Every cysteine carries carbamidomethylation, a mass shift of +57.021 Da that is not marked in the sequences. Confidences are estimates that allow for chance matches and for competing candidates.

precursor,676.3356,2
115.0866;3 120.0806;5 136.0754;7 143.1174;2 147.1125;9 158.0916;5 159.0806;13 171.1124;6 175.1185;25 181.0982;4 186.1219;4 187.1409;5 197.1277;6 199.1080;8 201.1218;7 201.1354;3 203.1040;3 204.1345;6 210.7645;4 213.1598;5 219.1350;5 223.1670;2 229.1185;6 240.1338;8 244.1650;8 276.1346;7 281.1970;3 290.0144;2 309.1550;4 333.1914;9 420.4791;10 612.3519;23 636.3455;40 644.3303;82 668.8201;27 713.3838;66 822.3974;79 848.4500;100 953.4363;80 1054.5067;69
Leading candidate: LSPTMADYGQLR
Reliability: high
Could also be: nothing close
Molecular formula: C58H94N16O19S | Calculated monoisotopic mass: 1350.6602 Da | Error: -2.6 ppm | Bond coverage: 6 of 11 | Protein match: Cytochrome P450 (CHLRE_08g373100v5, A0A2K3DHB8) | Taxon: Chlamydomonas reinhardtii | Residues whose order the peaks leave open: L1-S2, A6-D7, Y8-L11
Marked peaks: {"y(8)": 953.4363, "y(7)": 822.3974, "y(9)": 1054.5067, "y(5)": 636.3455, "y(1)": 175.1185, "int(PT)": 199.1080, "b(2)": 201.1218, "immonium Y": 136.0754, "int(PT-CO)": 171.1124, "y(1)-NH3": 158.0916, "int(PT-H2O)": 181.0982}

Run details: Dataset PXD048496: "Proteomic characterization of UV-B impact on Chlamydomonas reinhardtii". This sample is of Chlamydomonas reinhardtii origin. Experimental condition: material: cells, membrane-enriched pellet; treatment: control (UV-B blocked); time: 16 h; medium: High Salt Medium. Proteins were subjected to digestion with trypsin. Note that the instrument was Q Exactive HF.